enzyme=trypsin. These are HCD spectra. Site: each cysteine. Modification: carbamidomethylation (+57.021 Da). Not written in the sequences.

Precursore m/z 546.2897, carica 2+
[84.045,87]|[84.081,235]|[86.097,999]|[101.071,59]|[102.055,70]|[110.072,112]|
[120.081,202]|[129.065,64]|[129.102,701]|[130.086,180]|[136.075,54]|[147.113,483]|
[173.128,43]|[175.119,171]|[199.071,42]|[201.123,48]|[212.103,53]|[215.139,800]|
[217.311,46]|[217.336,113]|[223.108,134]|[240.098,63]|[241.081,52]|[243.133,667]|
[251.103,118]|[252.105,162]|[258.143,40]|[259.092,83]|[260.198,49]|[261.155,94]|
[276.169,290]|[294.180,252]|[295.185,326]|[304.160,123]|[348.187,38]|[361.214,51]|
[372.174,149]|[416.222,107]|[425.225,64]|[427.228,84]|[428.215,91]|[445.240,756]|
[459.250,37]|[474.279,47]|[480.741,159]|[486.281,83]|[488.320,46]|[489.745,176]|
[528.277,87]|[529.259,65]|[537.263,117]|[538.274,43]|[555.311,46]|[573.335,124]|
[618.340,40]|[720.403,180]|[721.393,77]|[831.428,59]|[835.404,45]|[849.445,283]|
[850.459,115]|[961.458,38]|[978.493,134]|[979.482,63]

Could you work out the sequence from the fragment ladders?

The precursor, m/z 546.2897 with charge state 2+, has neutral mass 1090.565 Da.

In the y series, reading runs from the C-terminus and begins at water plus a proton (19.018):
y1 147.113: +128.095 = K
y2 261.155: +114.042 = N
y3 348.187: +87.032 = S
y4 445.240: +97.053 = P
y5 573.335: +128.095 = K
y6 720.403: +147.068 = F
y7 849.445: +129.042 = E
y8 978.493: +129.048 = E
Spacing between the final y ion and MH+: 113.08 = L/I

Series: b; read from: N-terminus; start: a proton (1.007):
b2 243.133: +242.126 = possibly E + L/I, or K + N (order not shown)
b3 372.174: +129.041 = E
b 831.428: +459.254 = an unresolved gap
Final b -> MH+ less water: 242.13 = possibly E + L/I, or K + N (order not shown)

The spectrum matches IEEFKPSNK, whose calculated mass is 1090.566 Da. The steps do not tell L from I, so the letters chosen there are not shown by the ladders.

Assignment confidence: firm
Fragment annotation: Imm-E-H2O 84.045; Imm-K-NH3 84.081; Imm-L/I 86.097; Imm-E 102.055; Imm-F 120.081; y1-H2O+ 129.102; y1-NH3+ 130.086; y1+ 147.113; a2+ 215.139; internal-EE-H2O 241.081; b2+ 243.133; internal-EE 259.092; y2+ 261.155; internal-FK 276.169; y3+ 348.187; b3+ 372.174; y7++ 425.225; y4-H2O+ 427.228; y4-NH3+ 428.215; y4+ 445.240; y8-H2O++ 480.741; y8++ 489.745; y5+ 573.335; y6+ 720.403; b7+ 831.428; y7+ 849.445; y8-NH3+ 961.458; y8+ 978.493